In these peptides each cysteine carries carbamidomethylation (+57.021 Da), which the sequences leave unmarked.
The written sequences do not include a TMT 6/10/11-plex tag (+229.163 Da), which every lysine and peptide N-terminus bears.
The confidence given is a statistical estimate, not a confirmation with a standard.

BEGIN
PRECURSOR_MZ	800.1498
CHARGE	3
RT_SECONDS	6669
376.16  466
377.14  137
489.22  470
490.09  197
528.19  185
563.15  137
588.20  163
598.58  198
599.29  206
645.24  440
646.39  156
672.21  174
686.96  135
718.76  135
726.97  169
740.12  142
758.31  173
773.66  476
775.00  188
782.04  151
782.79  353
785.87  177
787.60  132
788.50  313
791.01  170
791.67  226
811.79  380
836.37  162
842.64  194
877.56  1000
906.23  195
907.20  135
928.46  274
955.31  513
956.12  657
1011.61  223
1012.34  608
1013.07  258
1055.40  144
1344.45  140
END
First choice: LSIPDLQEAFPSLLGVLK (prob. 90%)
Mods: only the fixed ones
Formula: C107[13C]8H190N22[15N]2O30
Monoisotopic mass: 2397.4289 Da
Precursor mass error: -0.5 ppm
Explained intensity: 55%
Bonds covered: 8 of 17
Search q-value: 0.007
Taxon: Mus musculus
Observed mass: 2397.428 Da
Order not fixed by the main ion series: L1-I3, P4-A9, P11-L13
Peak annotations:
- y1+, 376.16
- y1+ 13C, 377.14
- y2+, 489.22
- y2+ 13C, 490.09
- y8++, 528.19
- y3+, 588.20
- b9++, 599.29
- y4+, 645.24
- y4+ 13C, 646.39
- b10++, 672.21
- y5+, 758.31
- b13-H2O++, 811.79
- b14++, 877.56
- b15++, 906.23
- y15++, 928.46
- b16++, 955.31
- b17++, 1012.34
- y8+, 1055.40

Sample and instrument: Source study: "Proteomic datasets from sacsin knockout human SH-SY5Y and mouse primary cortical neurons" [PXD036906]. The specimen is from Mus musculus. Digestion of the proteins employed trypsin. Peptide fragmentation: CID. Fragments were measured at unit resolution, so match them within 0.5 m/z.